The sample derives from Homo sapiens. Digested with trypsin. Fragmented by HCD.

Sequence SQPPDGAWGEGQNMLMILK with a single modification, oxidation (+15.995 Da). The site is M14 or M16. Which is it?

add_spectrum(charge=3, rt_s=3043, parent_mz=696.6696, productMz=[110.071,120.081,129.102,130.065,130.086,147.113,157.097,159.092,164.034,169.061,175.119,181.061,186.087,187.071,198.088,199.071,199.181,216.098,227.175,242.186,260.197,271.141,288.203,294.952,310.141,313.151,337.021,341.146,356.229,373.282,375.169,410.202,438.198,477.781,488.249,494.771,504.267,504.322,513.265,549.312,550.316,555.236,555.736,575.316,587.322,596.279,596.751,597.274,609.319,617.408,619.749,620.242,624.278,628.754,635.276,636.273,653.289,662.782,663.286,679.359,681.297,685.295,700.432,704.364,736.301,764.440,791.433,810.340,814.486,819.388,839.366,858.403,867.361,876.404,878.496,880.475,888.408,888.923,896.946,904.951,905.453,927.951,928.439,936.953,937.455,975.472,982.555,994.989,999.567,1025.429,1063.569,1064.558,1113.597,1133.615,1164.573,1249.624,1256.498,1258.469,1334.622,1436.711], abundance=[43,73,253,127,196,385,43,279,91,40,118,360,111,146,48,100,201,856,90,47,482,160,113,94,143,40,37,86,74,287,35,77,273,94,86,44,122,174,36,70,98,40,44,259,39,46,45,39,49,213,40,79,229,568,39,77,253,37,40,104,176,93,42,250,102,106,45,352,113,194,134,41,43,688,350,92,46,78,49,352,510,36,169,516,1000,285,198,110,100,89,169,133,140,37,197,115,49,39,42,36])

It sits on M14: SQPPDGAWGEGQNM(ox)LMILK. y4 at 504.322 and y5 at 617.408 can be explained by M14 but not by M16.

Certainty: secure, 99%
Peak assignments: 147.113 y1 +K; 260.197 y2 +L; 373.282 y3 +I; 504.322 y4 +M; 617.408 y5 +L; 764.440 y6 +M(ox); 1063.569 y9 +GQN; 1249.624 y11 +GE; 936.953 y17 2+; 216.098 b2 +SQ; 313.151 b3 +P; 410.202 b4 +P; 653.289 b7 +DGA; 839.366 b8 +W; 1025.429 b10 +GE; 129.102 y1-H2O; 130.086 y1-NH3; 242.186 y2-H2O; 814.486 y7-CH4SO; 999.567 y9-CH4SO; 904.951 y17-CH4SO 2+; 927.951 y17-H2O 2+; 928.439 y17-NH3 2+; 198.088 b2-H2O; 199.071 b2-NH3; 635.276 b7-H2O; 310.141 int PPD; 341.146 int PDGA; 375.169 int NM(ox)L; 438.198 int QPPD; 624.278 int PPDGAW; 159.092 W immonium; 905.453 y17-CH4SO 2+ M+1; 937.455 y17 2+ M+1